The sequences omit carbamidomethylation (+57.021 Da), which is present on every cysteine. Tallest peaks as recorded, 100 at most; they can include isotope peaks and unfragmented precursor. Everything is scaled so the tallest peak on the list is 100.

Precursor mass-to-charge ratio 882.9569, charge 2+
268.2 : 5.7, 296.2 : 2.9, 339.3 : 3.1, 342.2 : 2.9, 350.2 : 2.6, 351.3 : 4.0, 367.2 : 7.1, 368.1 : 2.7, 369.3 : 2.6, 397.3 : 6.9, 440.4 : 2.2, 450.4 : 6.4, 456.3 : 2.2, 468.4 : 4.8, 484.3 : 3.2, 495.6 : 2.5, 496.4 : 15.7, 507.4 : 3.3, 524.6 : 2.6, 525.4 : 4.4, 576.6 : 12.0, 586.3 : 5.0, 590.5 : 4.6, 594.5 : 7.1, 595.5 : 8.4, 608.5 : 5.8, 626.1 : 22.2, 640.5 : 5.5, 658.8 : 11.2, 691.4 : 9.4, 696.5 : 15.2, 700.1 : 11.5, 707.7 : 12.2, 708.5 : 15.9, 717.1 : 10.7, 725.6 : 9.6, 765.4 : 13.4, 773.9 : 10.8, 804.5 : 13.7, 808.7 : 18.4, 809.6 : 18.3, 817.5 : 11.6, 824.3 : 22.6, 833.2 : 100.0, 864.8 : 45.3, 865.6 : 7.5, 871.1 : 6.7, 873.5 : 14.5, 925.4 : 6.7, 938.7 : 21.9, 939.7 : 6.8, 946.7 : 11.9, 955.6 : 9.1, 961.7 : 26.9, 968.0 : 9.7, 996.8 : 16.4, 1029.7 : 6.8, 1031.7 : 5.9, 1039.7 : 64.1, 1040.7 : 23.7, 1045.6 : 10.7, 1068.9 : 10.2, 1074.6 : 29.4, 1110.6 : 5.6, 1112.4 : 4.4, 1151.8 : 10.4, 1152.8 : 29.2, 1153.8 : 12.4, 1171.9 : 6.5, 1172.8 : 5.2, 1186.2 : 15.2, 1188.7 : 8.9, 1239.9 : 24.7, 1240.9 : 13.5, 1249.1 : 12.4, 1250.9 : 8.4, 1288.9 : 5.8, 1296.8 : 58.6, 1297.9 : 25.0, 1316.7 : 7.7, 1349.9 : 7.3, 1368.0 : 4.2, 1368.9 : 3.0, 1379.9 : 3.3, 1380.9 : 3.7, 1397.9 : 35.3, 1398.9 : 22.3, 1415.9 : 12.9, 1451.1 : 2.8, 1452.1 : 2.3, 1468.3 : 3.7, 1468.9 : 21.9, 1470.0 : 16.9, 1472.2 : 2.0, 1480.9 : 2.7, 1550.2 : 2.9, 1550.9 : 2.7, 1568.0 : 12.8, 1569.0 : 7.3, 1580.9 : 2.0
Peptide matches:
1. YGFTK[+8.0142]ENILNQVMSL - 99%
Calculated monoisotopic mass: 1763.9008 Da
Precursor mass error: -0.9 ppm
Intensity explained: 24%
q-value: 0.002
Source protein: Transketolase (tkt, P66962)
Location: 648-662
Protein's organism: Staphylococcus aureus
Observed mass: 1763.899 Da
Order not shown by the fragments: Y1-F3, K5-E6, N7-I8, M13-S14
Labelled peaks:
691.4: y6+
708.5: b12++
804.5: y7+
817.5: b14++
961.7: b8+
1031.7: y9+
1074.6: b9+
1188.7: b10+
1288.9: a11+
1296.8: y11+
1297.9: y11+ isotope
1316.7: b11+
1379.9: y12-H2O+
1380.9: y12-NH3+
1397.9: y12+
1398.9: y12+ isotope
1415.9: b12+

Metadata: The sample was prepared from Staphylococcus aureus subsp. aureus str. Newman. Sample details: strain: Newman; material: cells; medium: chemically defined medium without methionine; treatment: methionine addition after methionine deprivation; dose: 10 mM methionine. The protein sample was treated with trypsin for digestion. Expect fragment mass errors of up to 0.5 m/z.